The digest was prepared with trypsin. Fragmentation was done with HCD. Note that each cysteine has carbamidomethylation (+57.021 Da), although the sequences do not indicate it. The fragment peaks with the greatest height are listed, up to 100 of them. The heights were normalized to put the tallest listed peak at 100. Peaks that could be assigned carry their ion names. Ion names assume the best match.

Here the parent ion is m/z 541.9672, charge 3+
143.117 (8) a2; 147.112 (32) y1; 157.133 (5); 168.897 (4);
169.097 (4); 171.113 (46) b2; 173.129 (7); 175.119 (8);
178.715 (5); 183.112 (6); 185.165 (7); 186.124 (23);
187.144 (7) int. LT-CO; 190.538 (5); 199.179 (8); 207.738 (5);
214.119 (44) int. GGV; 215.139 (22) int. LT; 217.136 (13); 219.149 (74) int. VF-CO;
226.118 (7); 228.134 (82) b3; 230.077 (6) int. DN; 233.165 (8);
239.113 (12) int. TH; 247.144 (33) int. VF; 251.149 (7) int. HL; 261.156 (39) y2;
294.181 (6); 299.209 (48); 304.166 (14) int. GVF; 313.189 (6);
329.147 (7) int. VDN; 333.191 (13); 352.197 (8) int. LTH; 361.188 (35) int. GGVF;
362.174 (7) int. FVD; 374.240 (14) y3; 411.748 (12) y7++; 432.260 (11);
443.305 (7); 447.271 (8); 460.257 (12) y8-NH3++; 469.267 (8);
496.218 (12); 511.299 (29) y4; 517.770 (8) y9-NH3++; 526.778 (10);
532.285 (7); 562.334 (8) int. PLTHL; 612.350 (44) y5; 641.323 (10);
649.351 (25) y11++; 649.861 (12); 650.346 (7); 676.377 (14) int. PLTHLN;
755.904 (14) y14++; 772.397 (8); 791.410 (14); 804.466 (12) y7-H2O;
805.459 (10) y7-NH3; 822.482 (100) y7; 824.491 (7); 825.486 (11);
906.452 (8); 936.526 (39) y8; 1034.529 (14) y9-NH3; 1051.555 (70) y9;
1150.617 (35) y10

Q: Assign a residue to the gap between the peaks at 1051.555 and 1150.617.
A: The gap is 99.062, which matches valine (V), residue mass 99.068.

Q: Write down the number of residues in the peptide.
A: It has 15 residues.

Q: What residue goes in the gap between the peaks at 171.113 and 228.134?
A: Peak-to-peak difference 57.021; matches glycine (G), residue mass 57.021.

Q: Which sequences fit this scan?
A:
  IGGVFVDNPLTHLNK, confident

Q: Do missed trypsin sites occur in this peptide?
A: Zero.

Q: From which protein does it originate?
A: Cholesterol oxidase (B9G79_14780, A0A1Z3NB99, Bdellovibrio bacteriovorus), residues 470 to 484.

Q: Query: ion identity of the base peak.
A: The m/z 822.482 peak is y7, meaning the last 7 residues (PLTHLNK), charge 1+.

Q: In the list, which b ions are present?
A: b2 and b3.